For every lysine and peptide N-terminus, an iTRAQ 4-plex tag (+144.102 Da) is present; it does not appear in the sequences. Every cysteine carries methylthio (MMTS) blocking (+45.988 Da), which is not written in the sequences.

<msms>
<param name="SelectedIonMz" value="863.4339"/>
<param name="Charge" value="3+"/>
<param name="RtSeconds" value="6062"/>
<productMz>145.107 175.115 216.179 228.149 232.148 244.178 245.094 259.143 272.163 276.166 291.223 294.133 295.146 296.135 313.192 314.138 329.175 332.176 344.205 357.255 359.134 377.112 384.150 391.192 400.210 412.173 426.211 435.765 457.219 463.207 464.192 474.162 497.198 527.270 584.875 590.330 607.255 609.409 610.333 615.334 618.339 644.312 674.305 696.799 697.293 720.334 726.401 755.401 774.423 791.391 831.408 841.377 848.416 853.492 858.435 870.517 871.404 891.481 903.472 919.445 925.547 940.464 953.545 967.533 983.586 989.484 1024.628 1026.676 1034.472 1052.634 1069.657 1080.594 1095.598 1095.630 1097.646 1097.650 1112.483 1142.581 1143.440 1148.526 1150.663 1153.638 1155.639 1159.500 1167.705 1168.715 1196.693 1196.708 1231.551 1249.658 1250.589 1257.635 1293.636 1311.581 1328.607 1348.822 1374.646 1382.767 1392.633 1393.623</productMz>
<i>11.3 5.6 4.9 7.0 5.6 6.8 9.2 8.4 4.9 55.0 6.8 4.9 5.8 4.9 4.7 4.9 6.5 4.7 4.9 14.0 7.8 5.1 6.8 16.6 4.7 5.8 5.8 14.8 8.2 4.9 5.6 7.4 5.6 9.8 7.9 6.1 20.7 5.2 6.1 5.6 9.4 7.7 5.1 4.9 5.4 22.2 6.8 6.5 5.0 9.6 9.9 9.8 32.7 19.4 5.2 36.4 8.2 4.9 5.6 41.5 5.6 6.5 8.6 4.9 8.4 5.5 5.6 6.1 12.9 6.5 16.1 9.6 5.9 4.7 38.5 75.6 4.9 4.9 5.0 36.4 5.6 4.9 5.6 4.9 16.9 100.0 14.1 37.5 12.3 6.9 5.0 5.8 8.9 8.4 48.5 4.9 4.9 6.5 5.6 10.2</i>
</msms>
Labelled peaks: y2 +TR = 276.166 | y3 +D = 391.192 | y7 = 791.391 | y8 +G = 848.416 | y9 +A = 919.445 | y10 +D = 1034.472 | y11 +N = 1148.526 | y13 +PM[+15.9949] = 1392.633 | y13++ = 696.799 | b1 +V = 244.178 | b2 +L = 357.255 | b6 = 870.517 | b6++ = 435.765 | b7 +L = 983.586 | b8 +N = 1097.646 | b9 +V = 1196.708 | y2-NH3 = 259.143 | y12-CH4SO = 1231.551 | y13-CH4SO = 1328.607 | b4-NH3 = 609.409 | b6-NH3 = 853.492 | a1 = 216.179 | a9 = 1168.715 | int(M[+15.9949]ND) = 377.112 | int(PM[+15.9949]ND) = 474.162
Plausible peptides:
* VLIREDLNVPM[+15.9949]NDAGAITDDTR - confident, 99%
PTMs: oxidation on M11
Elemental formula: C105[13C]3H182N31[15N]O39S
Calculated mass: 2587.3034 Da
Mass error: -9.1 ppm
Backbone bonds with an ion: 13 of 21
Neutral mass: 2587.280 Da

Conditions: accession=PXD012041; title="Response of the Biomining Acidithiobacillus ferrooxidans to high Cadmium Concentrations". Taxonomy: Acidithiobacillus ferrooxidans ATCC 53993. Experimental condition: strain: ATCC 53993; material: cells; itraq mix: control (114), adapted to 100 mM CdSO4 (115), 60 min shock in 75 mM CdSO4 (116). Proteins were subjected to digestion with trypsin. Measured on TripleTOF 5600.